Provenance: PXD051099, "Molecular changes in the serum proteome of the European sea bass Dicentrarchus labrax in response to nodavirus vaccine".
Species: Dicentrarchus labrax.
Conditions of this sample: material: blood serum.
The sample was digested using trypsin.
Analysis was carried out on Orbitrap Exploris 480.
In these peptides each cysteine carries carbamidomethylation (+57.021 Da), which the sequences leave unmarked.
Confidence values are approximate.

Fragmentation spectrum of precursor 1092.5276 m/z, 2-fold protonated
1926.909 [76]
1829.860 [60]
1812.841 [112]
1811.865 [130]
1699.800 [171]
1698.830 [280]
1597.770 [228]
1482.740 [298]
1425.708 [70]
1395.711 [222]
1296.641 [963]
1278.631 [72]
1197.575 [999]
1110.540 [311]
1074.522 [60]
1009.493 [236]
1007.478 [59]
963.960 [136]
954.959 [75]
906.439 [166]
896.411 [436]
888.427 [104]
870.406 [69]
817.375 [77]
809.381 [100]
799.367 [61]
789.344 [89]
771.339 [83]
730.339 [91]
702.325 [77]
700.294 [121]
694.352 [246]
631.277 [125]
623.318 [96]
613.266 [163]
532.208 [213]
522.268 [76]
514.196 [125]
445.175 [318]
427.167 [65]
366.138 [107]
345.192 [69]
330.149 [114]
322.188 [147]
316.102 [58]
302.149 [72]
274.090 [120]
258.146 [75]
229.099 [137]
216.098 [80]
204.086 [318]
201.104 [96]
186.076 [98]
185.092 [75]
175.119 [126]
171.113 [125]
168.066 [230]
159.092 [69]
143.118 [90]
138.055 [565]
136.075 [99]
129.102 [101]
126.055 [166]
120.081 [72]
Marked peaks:
  175.119 y1 +R
  322.188 y2 +F
  522.268 y4 +AE
  623.318 y5 +T
  694.352 y6 +A
  809.381 y7 +D
  896.411 y8 +S
  1009.493 y9 +I
  1110.540 y10 +T
  1197.575 y11 +S
  1296.641 y12 +V
  1395.711 y13 +V
  1482.740 y14 +S
  1597.770 y15 +D
  1698.830 y16 +T
  1829.860 y17 +M
  1926.909 y18 +P
  963.960 y18(2+)
  1007.478 y19(2+) +S
  171.113 b2 +AV
  258.146 b3 +S
  789.344 b8
  1074.522 b11 +VVS
  1278.631 y12-18
  1811.865 y17-18
  1812.841 y17-17
  954.959 y18-18(2+)
  771.339 b8-18
  870.406 b9-18
  143.118 a2
  185.092 internal SP
  201.104 internal PM-28
  229.099 internal PM
  330.149 internal PMT
  445.175 internal PMTD
  532.208 internal PMTDS
  631.277 internal PMTDSV
  120.081 imm(F)
Suggested sequence: AVSPMTDSVVSTISDATAEFR
Match probability: 99%
Mass error: -0.4 ppm
Share of listed intensity explained: 68%
Bonds covered: 18 of 20
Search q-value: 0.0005
From protein: Apolipoprotein A-I (LOC127362115, A0A8P4GDQ8)
Protein positions: 83-103
Species: Dicentrarchus labrax
Neutral mass: 2183.041 Da
Stretches of unproven order: A1-V2, A18-E19